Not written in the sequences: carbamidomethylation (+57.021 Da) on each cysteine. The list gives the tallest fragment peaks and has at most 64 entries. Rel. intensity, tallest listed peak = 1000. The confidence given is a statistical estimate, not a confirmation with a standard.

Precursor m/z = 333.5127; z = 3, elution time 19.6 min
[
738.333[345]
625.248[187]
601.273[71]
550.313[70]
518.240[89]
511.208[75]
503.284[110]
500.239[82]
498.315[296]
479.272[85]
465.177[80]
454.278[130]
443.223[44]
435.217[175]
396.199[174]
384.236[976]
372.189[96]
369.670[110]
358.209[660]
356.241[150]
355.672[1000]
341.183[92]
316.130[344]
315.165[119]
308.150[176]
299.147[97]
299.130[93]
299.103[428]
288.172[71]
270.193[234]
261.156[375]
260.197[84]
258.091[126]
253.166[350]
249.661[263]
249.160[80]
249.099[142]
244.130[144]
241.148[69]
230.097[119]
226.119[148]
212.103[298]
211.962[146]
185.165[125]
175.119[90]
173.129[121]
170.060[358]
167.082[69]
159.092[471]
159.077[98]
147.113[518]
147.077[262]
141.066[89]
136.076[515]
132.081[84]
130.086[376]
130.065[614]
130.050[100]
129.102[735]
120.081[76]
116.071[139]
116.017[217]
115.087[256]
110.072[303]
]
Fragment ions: 147.113 y1 +K, 261.156 y2 +N, 358.209 y3 +P, 518.240 y4 +C, 308.150 y5 2+ +P, 443.223 y7 2+ +RN, 270.193 b2 +LR, 384.236 b3 +N, 241.148 b4 2+ +P, 129.102 y1-H2O, 130.086 y1-NH3, 244.130 y2-NH3, 341.183 y3-NH3, 253.166 b2-NH3, 356.241 a3
Candidates:
1. LRNPCPNK [very strong]
Chemical formula: C41H71N15O12S
Calculated monoisotopic mass: 997.5127 Da
Intensity explained: 34%
Cleavages seen: 7 of 7
Organism: Homo sapiens

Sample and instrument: The sample material stems from Homo sapiens. Conditions of this sample: material: stimulated saliva; extract: LysC and trypsin digest; method: nano-LC C18 reversed phase, Q Exactive HF, top12 DDA HCD. For digestion, trypsin was used. Tandem mass spectra were obtained by HCD.